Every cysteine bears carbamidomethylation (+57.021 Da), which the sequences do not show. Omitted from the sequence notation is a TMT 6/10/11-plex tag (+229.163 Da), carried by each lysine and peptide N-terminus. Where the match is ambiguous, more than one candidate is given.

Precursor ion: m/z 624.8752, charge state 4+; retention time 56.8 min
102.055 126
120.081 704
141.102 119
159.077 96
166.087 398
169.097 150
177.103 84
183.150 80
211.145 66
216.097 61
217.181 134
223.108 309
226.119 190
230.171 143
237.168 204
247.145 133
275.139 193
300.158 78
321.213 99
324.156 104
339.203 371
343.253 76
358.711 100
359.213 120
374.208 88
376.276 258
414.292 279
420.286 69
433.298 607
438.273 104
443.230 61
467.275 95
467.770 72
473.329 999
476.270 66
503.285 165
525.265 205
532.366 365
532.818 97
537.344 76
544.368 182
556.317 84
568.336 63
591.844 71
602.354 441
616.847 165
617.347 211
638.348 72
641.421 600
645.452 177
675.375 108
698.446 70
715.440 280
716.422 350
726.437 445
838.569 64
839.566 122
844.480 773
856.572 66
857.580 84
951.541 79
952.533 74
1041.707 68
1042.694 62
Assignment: AMAVLEPLQVVITNFPAPK (0.90)
Formula: C111[13C]8H196N24[15N]2O29S
Monoisotopic mass: 2495.4591 Da
Mass error: +5.0 ppm
Share of listed intensity explained: 44%
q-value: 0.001
Precursor neutral mass: 2495.472 Da
Order taken from the database: A1-A3, P7-F15
Annotated peaks:
immonium E 102.055
immonium F 120.081
cleaved tag 230.171
y2++ 237.168
y4++ 321.213
int. PLQ 339.203
y1+ 376.276
int. PLQV 438.273
y2+ 473.329
b3+ 503.285
int. PLQVV 537.344
y3+ 544.368
b4+ 602.354
y4+ 641.421
b5+ 715.440
b6+ 844.480

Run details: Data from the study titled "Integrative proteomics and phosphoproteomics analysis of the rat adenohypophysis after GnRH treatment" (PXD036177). The sample was prepared from Rattus norvegicus. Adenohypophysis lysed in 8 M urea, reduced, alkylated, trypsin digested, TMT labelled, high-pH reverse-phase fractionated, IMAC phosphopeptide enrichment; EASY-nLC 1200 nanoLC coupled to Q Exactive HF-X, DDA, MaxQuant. Conditions of this sample: material: adenohypophysis; multiplexed conditions: negative control and GnRH (gonadorelin) treated. Cleaved with trypsin. The fragmentation method was HCD.